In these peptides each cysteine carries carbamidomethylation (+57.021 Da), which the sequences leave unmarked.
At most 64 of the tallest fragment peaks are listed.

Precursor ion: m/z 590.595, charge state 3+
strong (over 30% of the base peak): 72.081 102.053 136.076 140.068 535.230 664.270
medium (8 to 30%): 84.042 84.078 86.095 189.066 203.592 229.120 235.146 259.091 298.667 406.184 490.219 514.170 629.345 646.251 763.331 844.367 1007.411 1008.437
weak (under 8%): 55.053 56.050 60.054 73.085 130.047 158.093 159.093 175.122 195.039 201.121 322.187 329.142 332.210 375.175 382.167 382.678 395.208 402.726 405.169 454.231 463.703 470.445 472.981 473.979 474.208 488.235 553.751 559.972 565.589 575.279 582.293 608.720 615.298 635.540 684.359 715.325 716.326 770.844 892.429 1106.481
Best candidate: DNDKIEEYVEECAR
Posterior probability: 99%
PTMs: only the fixed ones
Monoisotopic mass: 1768.7574 Da
Share of listed intensity explained: 49%
Backbone bonds with an ion: 8 of 13
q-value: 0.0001
Observed mass: 1768.763 Da
Order not fixed by the main ion series: D1-N2, D3-E6, C12-A13
Peak identities: 72.081 -> imm(V), 73.085 -> imm(V) M+1, 86.095 -> imm(L/I), 102.053 -> imm(E), 136.076 -> imm(Y), 158.093 -> y1-NH3, 175.122 -> y1, 259.091 -> int(EE), 382.167 -> y6^2, 406.184 -> y3, 463.703 -> y7^2, 535.230 -> y4, 553.751 -> b9^2, 646.251 -> y5-H2O, 664.270 -> y5, 715.325 -> b6, 763.331 -> y6, 770.844 -> y12^2, 844.367 -> b7, 1106.481 -> b9

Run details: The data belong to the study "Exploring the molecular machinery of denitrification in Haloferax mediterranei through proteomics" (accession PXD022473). Sample organism: Haloferax mediterranei ATCC 33500. The study characterises the membrane proteome of the haloarchaeon Haloferax mediterranei grown anaerobically with nitrate (denitrifying conditions). Membranes were solubilised with Triton X-100 into micelles, which were enriched for denitrification enzymes by two anion-exchange chromatography steps, and the crude extract and eluates were analysed by LC-MS/MS. Sample details: strain: R-4 (ATCC 33500); material: membrane fraction (detergent micelles); genotype: wild type; treatment: anaerobic with 50 mM nitrate (denitrifying); time: 6 days anaerobic incubation; medium: 20% salt water with 0.5% yeast extract; extract: Triton X-100 solubilised membrane proteins; method: reversed-phase peptide LC, positive ESI QTOF, Auto MS/MS. Proteolysis: trypsin. Frag. method: CID.